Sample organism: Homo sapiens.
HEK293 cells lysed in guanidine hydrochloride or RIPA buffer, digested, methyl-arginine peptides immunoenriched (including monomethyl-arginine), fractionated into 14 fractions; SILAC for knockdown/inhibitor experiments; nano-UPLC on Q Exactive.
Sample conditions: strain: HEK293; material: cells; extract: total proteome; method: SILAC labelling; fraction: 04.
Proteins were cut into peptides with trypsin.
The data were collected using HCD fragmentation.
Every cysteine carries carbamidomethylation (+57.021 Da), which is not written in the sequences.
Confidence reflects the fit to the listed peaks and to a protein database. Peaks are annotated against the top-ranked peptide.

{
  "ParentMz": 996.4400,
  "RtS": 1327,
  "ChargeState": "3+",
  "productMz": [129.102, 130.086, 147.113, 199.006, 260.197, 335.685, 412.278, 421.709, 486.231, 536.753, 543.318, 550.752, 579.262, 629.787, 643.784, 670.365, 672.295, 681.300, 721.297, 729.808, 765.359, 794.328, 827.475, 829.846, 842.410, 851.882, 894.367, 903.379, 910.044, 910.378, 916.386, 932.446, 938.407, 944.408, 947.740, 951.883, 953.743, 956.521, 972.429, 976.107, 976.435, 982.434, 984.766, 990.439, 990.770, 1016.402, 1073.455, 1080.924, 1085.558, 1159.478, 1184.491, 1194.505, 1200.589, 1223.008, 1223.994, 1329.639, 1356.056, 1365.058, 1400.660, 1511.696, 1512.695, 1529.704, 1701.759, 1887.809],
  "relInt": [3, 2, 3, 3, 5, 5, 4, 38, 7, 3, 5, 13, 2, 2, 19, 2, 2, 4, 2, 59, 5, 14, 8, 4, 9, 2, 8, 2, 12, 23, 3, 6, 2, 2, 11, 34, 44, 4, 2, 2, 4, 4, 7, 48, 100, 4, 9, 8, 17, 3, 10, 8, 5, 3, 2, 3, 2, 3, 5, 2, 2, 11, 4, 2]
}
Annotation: y1 +K = 147.113, y2 +L = 260.197, y5 +GPE = 543.318, y7 +QR = 827.475, y8 +E = 956.521, y9 +E = 1085.558, y10 +D = 1200.589, y11 +E = 1329.639, y12 +A = 1400.660, y13 +E = 1529.704, y13++ = 765.359, y15 +GD = 1701.759, y17 +GE = 1887.809, y17++ = 944.408, y19++ +EE = 1073.455, y21++ +GD = 1159.478, y22++ +E = 1223.994, b3 +RVR = 412.278, b5 +EE = 670.365, b5++ = 335.685, b7 +GD = 842.410, b7++ = 421.709, b8++ +E = 486.231, b9++ +E = 550.752, b10++ +G = 579.262, b11++ +E = 643.784, b12++ +G = 672.295, b13++ +D = 729.808, b14++ +E = 794.328, b15++ +A = 829.846, b16++ +E = 894.367, b17++ +D = 951.883, b18++ +E = 1016.402, b19++ +E = 1080.924, b21++ +QR = 1223.008, y1-H2O = 129.102, y1-NH3 = 130.086, y13-H2O = 1511.696, y13-NH3 = 1512.695, b13-NH3++ = 721.297, b24-NH3++ = 1356.056, parent-H2O+++ = 990.439, parent-NH3+++ = 990.770
Assignment: RVREEGDEEGEGDEAEDEEQRGPELK (99%)
Calculated monoisotopic mass: 2986.3024 Da | Mass error: -1.4 ppm | Protein match: Transcription elongation factor SPT6 (SUPT6H, Q7KZ85) | Species: Homo sapiens | Precursor neutral mass: 2986.298 Da | Order taken from the database: R1-R3, G6-D7, Q20-R21, G22-E24